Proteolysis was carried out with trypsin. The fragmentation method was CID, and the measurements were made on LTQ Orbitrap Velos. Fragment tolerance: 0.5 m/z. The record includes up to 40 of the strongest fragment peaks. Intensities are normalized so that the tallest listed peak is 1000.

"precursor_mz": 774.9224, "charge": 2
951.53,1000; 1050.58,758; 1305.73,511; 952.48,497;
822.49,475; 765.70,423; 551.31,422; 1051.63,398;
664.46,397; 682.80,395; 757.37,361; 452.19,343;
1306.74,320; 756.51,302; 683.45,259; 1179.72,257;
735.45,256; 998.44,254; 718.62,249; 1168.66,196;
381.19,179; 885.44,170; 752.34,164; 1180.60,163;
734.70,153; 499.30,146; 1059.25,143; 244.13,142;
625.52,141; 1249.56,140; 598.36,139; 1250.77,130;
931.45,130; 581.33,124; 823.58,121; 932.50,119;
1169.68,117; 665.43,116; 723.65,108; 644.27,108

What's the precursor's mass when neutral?
1547.830 Da, calculated as (m/z − 1.00728) × 2.

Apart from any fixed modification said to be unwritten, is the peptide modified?
No modification to report.

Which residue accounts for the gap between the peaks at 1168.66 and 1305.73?
The spacing comes out at 137.07. That corresponds to histidine (H), residue mass 137.06.

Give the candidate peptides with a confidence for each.
IANAEVESALVAHPK, confident

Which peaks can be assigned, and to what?
244.13  y2 +PK
381.19  y3 +H
452.19  y4 +A
551.31  y5 +V
664.46  y6 +L
735.45  y7 +A
822.49  y8 +S
951.53  y9 +E
1050.58  y10 +V
1179.72  y11 +E
682.80  y13++ +NA
718.62  y14++ +A
499.30  b5
598.36  b6 +V
885.44  b9 +ESA
998.44  b10 +L
1168.66  b12 +VA
1305.73  b13 +H
581.33  b6-NH3
765.70  precursor-H2O++
665.43  y6 isotope
823.58  y8 isotope
952.48  y9 isotope
1051.63  y10 isotope
1169.68  b12 isotope
1180.60  y11 isotope
1306.74  b13 isotope

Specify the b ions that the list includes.
b5, b6, b9, b10, b12 and b13.